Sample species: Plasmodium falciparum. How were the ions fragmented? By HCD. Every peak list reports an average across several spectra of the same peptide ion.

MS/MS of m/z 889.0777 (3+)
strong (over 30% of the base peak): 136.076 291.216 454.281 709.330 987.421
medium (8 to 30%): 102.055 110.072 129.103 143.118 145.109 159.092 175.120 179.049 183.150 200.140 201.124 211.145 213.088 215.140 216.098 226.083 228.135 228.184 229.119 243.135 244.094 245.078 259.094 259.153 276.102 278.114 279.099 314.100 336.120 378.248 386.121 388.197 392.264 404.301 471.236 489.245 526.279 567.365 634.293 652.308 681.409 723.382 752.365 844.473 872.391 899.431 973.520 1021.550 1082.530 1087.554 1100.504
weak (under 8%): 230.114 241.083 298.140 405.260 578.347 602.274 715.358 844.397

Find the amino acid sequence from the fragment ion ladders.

Precursor at m/z 889.0777 and 3+, hence neutral mass 2664.211 Da.

y ions, from the C-terminus, starting at water plus a proton (19.018):
y1 291.216: +272.198 = K(+144.10)
y2 454.281: +163.065 = Y
y3 567.365: +113.084 = L/I
y4 681.409: +114.044 = N
y5 844.473: +163.064 = Y
y6 973.520: +129.047 = E
y7 1087.554: +114.034 = N
Gap between the last y ion and the whole peptide (MH+): 1577.66 = residues not identified by this step

The b ladder begins at 1.007 (a proton) and is read from the N-terminus:
b1 259.153: +258.146 = N with the terminal +144.10
b2 388.197: +129.044 = E
b3 489.245: +101.048 = T
b4 652.308: +163.063 = Y
b5 709.330: +57.022 = G
b6 872.391: +163.061 = Y
b7 987.421: +115.030 = D
b8 1100.504: +113.083 = L/I

The complement of y 1087.554 lies 478.17 from b 1100.504: residues not identified by this step

These steps get as far as (itraq4)-NETYGYDL<gap 478.17>NEYNLYK(itraq4), leaving the gaps open. L is written for L/I.

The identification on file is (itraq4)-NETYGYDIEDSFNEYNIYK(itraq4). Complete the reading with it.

The gap of 478.17 is EDSF, calculated 478.170.
The whole peptide comes to 2664.211 Da, against 2664.211 measured.

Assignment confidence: confident
Fragment ions:
291.216,y1
454.281,y2
567.365,y3
681.409,y4
844.473,y5
973.520,y6
1087.554,y7
259.153,b1
388.197,b2
489.245,b3
652.308,b4
709.330,b5
872.391,b6
987.421,b7
1100.504,b8
471.236,b3-H2O
634.293,b4-H2O
844.397,a6
200.140,int NI-CO
201.124,int DI-CO
215.140,int IE-CO
216.098,int NE-CO
226.083,int NE-H2O
228.135,int NI
229.119,int DI
243.135,int IE
244.094,int NE
245.078,int ED
278.114,int YN
279.099,int YD
336.120,int GYD
102.055,immonium E
136.076,immonium Y
145.109,cleaved tag